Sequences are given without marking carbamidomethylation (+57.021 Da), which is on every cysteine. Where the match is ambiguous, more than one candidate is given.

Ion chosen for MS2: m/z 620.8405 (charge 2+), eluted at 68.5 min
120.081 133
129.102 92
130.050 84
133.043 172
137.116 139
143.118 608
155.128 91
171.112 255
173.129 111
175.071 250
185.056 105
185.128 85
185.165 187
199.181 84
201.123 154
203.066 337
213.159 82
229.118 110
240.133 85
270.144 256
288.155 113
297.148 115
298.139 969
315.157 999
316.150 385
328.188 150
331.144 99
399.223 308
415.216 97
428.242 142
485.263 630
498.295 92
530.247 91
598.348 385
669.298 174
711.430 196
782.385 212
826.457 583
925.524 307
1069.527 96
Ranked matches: {"DSLVDIIGICK(+8.01)": "99%"}
Modifications: a heavy SILAC label on K11; Calculated mass: 1239.6624 Da; Bond coverage: 9 of 10; Protein's organism: Homo sapiens
Labelled peaks:
120.081 133 ?
129.102 92 ?
130.050 84 ?
133.043 172 Imm-C(cam)
137.116 139 y1-H2O
143.118 608 internal IG-CO
155.128 91 y1
171.112 255 internal IG
173.129 111 internal SL-CO
175.071 250 a2
185.056 105 b2-H2O
185.128 85 ?
185.165 187 internal LV-CO
199.181 84 ?
201.123 154 internal SL
203.066 337 b2
213.159 82 internal LV
229.118 110 internal DI
240.133 85 ?
270.144 256 ?
288.155 113 a3
297.148 115 y2-H2O
298.139 969 b3-H2O
315.157 999 y2
316.150 385 b3
328.188 150 internal LVD
331.144 99 internal GIC
399.223 308 internal DIIG
415.216 97 b4
428.242 142 y3
485.263 630 y4
498.295 92 ?
530.247 91 b5
598.348 385 y5
669.298 174 ?
711.430 196 y6
782.385 212 ?
826.457 583 y7
925.524 307 y8
1069.527 96 ?

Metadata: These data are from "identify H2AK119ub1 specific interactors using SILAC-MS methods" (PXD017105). Sample from Homo sapiens. The study seeks nuclear proteins that bind specifically to nucleosomes carrying H2A lysine 119 monoubiquitination. Immobilised unmodified H2A or H2AK119ub1 mononucleosomes were incubated with SILAC light or heavy 293T nuclear extracts, and the pull-downs were combined and analysed in forward and label-swapped reverse experiments, each in duplicate. Sample details: strain: HEK293T; material: nuclear extract pull-down; extract: mononucleosome pull-down, in-gel digest; bait: H2AK119ub1 mononucleosome and unmodified H2A mononucleosome mixed. The proteins had been digested by trypsin. These are HCD spectra acquired on Q Exactive.